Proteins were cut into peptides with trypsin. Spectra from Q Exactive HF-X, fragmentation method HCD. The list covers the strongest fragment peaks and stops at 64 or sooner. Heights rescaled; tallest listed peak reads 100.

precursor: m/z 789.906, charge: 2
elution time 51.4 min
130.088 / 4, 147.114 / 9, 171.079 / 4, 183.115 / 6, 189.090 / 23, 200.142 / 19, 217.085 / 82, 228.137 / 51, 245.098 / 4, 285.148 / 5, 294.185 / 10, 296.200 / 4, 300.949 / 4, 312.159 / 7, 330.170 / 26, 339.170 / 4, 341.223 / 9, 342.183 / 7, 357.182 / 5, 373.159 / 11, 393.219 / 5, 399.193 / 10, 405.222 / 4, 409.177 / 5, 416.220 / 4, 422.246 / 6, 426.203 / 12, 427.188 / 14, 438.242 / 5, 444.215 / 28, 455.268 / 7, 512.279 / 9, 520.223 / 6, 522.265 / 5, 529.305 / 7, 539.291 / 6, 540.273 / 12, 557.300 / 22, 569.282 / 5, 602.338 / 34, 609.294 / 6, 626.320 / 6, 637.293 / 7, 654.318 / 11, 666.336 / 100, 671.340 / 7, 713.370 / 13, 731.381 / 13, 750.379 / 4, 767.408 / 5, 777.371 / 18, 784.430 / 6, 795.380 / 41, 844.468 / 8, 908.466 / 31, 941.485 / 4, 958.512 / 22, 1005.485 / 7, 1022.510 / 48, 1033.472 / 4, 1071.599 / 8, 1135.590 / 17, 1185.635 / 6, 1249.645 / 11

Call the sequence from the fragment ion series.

The uncharged mass of the precursor at m/z 789.906 (2+) is 1577.797 Da.

The y ions, taken from the C-terminus, build up from water plus a proton (19.018):
y1 147.114: +128.096 = K
y2 294.185: +147.071 = F
y3 422.246: +128.061 = Q
y4 569.282: +147.036 = M(+15.99)
y5 666.336: +97.054 = P
y6 795.380: +129.044 = E
y7 908.466: +113.086 = L/I
y8 1022.510: +114.044 = N
y9 1135.590: +113.080 = L/I
y10 1249.645: +114.055 = N
What remains between the final y ion and the whole peptide (MH+)? 329.16 = a gap, left open

b series from the N-terminal end, starting value H+ (1.007):
b2 217.085: +216.078 = a gap consistent with C + L/I, or D + T, or E + S
b3 330.170: +113.085 = L/I
b4 444.215: +114.045 = N
b5 557.300: +113.085 = L/I
b6 671.340: +114.040 = N
b7 784.430: +113.090 = L/I

So far the sequence reads (216.078 Da)LNLNLEPM[Oxidation]QFK, with masses in place of the unread parts. L stands for leucine or isoleucine, which have the same mass.

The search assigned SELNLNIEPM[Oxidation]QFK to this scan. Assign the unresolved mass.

SE weighs 216.075, for the gap of 216.078.
Whole peptide: calculated 1577.776 Da, measured 1577.797.

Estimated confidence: confident, 99%
Fragment annotation: 147.114 = y1; 294.185 = y2; 422.246 = y3; 569.282 = y4; 666.336 = y5; 795.380 = y6; 908.466 = y7; 1022.510 = y8; 1135.590 = y9; 1249.645 = y10; 217.085 = b2; 330.170 = b3; 444.215 = b4; 557.300 = b5; 671.340 = b6; 784.430 = b7; 130.088 = y1-NH3; 405.222 = y3-NH3; 602.338 = y5-CH4SO; 731.381 = y6-CH4SO; 777.371 = y6-H2O; 844.468 = y7-CH4SO; 958.512 = y8-CH4SO; 1005.485 = y8-NH3; 1071.599 = y9-CH4SO; 1185.635 = y10-CH4SO; 312.159 = b3-H2O; 426.203 = b4-H2O; 427.188 = b4-NH3; 539.291 = b5-H2O; 540.273 = b5-NH3; 654.318 = b6-NH3; 767.408 = b7-NH3; 189.090 = a2; 416.220 = a4; 529.305 = a5; 200.142 = LN-CO internal; 228.137 = LN internal; 245.098 = PM[Oxidation] internal; 339.170 = ELN-H2O internal; 341.223 = LNL internal; 342.183 = NLN internal; 357.182 = ELN internal; 373.159 = PM[Oxidation]Q internal; 455.268 = LNLN internal